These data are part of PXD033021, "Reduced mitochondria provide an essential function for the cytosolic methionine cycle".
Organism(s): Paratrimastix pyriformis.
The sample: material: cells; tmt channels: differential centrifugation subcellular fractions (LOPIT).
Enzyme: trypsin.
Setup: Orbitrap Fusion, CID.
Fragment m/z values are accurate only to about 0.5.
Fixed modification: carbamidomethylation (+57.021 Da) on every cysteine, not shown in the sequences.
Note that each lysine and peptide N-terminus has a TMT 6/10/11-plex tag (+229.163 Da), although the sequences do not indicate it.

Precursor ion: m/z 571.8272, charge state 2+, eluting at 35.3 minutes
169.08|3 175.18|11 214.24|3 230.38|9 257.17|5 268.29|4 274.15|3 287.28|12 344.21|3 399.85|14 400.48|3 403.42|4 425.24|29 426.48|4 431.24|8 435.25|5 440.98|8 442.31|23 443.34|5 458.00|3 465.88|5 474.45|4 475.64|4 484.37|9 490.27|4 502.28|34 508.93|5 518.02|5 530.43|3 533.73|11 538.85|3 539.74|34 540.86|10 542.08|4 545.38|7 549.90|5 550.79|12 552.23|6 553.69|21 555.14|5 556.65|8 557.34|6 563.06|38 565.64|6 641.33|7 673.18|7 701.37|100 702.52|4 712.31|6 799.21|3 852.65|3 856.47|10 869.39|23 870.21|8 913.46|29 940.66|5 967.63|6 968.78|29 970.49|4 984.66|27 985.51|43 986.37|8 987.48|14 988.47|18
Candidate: GGSAAQPAVR - 99%
Chemical formula: C45[13C]4H84N15[15N]O15
Precursor mass error: -0.7 ppm
Source protein: Uncharacterized protein (PAPYR_829, A0ABQ8UW42)
Protein's organism: Paratrimastix pyriformis
Labelled peaks: 175.18: y1 | 257.17: y2-NH3 | 274.15: y2 | 287.28: b1 | 344.21: b2 | 425.24: y4-NH3 | 431.24: b3 | 442.31: y4 | 443.34: y4 M+1 | 484.37: b4-H2O | 502.28: b4 | 563.06: precursor-H2O++ | 641.33: y6 | 701.37: b6 | 702.52: b6 M+1 | 856.47: y9 | 869.39: b8 | 870.21: b8 M+1